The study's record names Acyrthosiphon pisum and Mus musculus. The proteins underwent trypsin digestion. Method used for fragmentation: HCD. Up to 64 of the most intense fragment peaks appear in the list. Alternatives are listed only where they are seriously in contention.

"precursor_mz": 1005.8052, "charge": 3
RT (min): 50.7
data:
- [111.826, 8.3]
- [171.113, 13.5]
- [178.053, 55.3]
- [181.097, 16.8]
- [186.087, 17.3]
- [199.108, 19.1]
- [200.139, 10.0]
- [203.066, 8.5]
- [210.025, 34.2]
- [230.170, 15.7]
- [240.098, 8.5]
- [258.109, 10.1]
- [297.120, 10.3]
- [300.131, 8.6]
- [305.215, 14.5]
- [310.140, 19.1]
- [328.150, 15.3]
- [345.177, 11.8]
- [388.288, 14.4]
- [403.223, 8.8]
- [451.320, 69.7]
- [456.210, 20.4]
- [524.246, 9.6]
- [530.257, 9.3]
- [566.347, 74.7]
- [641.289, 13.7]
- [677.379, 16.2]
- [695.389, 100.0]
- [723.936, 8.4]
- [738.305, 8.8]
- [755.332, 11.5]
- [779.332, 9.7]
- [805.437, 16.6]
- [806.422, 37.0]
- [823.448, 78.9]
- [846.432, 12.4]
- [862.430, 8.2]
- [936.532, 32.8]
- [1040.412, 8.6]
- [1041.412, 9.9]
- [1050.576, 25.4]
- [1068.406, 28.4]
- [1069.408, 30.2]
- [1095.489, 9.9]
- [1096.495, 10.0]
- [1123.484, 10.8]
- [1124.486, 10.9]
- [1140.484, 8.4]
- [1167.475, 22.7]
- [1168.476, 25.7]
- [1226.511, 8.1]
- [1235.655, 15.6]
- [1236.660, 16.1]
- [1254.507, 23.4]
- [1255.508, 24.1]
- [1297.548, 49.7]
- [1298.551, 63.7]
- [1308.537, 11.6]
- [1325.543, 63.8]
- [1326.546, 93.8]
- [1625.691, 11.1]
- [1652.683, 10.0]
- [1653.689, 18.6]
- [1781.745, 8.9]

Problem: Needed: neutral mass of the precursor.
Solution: Taking the proton mass 1.00728 off the m/z and then multiplying by 3 gives 3014.394 Da.

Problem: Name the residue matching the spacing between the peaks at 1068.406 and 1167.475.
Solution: The spacing comes out at 99.069. That corresponds to valine (V), residue mass 99.068.

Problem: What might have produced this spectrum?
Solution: SDAGEYRC[+57.0215]EVSAPTEQGQNLQEDK[+304.2071] [0.99]

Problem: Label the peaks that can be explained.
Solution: [(171.113, "PT-CO internal"), (181.097, "PT-H2O internal"), (186.087, "QG internal"), (199.108, "PT internal"), (203.066, "b2"), (240.098, "EQ-H2O internal"), (258.109, "EQ internal"), (300.131, "GQN internal"), (305.215, "tag ion"), (310.140, "PTE-H2O internal"), (328.150, "PTE internal"), (403.223, "y4-H2O^2"), (451.320, "y1"), (456.210, "PTEQ internal"), (566.347, "y2"), (641.289, "PTEQGQ internal"), (677.379, "y3-H2O"), (695.389, "y3"), (779.332, "b7"), (805.437, "y4-H2O"), (806.422, "y4-NH3"), (823.448, "y4"), (936.532, "y5"), (1040.412, "a9"), (1041.412, "a9 isotope"), (1050.576, "y6"), (1068.406, "b9"), (1069.408, "b9 isotope"), (1167.475, "b10"), (1168.476, "b10 isotope"), (1226.511, "a11"), (1235.655, "y8"), (1236.660, "y8 isotope"), (1254.507, "b11"), (1255.508, "b11 isotope"), (1297.548, "a12"), (1298.551, "a12 isotope"), (1325.543, "b12"), (1326.546, "b12 isotope"), (1652.683, "b15"), (1653.689, "b15 isotope")]

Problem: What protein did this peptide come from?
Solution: Junctional adhesion molecule B (Jam2, Q9JI59, Mus musculus), residues 103 to 126.